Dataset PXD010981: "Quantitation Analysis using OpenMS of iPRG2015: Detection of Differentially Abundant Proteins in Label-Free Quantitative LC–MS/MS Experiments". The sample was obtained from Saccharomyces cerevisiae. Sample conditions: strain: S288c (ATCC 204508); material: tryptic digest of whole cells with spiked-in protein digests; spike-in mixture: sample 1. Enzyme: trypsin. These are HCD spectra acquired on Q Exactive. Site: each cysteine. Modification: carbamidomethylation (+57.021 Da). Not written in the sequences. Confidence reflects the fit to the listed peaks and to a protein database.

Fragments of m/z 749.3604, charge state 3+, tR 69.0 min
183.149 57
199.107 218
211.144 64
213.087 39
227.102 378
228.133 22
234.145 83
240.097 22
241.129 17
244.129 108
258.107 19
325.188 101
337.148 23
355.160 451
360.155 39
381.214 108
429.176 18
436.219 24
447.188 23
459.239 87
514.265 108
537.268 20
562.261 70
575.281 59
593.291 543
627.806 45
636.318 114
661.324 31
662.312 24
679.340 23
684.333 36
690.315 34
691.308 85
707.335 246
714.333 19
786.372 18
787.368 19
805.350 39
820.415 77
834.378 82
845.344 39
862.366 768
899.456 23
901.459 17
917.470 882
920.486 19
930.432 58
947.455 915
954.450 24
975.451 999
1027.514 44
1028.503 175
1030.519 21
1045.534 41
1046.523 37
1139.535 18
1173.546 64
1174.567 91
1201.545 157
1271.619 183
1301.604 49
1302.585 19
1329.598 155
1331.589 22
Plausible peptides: {"REFEEGGGLPEQPLNPDFSK": "almost certain, 99%"}
Molecular formula: C99H148N26O34 | Mass error: -2.6 ppm | Share of listed intensity explained: 93% | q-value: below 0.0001 | Protein's organism: Saccharomyces cerevisiae | Precursor neutral mass: 2245.059 Da | Residues the ladder does not order: R1-E4, P16-D17, S19-K20
Ions assigned: {"234.15": "y2 +SK", "381.21": "y3 +F", "593.29": "y5 +PD", "707.34": "y6 +N", "820.42": "y7 +L", "917.47": "y8 +P", "459.24": "y8 2+", "1045.53": "y9 +Q", "1174.57": "y10 +E", "1271.62": "y11 +P", "636.32": "y11 2+", "562.26": "b4", "691.31": "b5 +E", "805.35": "b7 +GG", "862.37": "b8 +G", "975.45": "b9 +L", "1201.55": "b11 +PE", "1329.60": "b12 +Q", "575.28": "y5-H2O", "690.32": "y6-NH3", "899.46": "y8-H2O", "1027.51": "y9-H2O", "1028.50": "y9-NH3", "514.27": "y9-H2O 2+", "627.81": "y11-NH3 2+", "684.33": "y12-NH3 2+", "337.15": "b5-H2O 2+", "845.34": "b8-NH3", "947.46": "a9", "1173.55": "a11", "1301.60": "a12", "183.15": "internal-LP-CO", "199.11": "internal-PE-CO", "211.14": "internal-LP", "213.09": "internal-PD", "227.10": "internal-PE", "228.13": "internal-LN", "240.10": "internal-EQ-H2O", "258.11": "internal-EQ", "325.19": "internal-PLN", "355.16": "internal-PEQ", "360.16": "internal-PDF", "447.19": "internal-PDFS", "537.27": "internal-PLNPD", "679.34": "internal-PEQPLN"}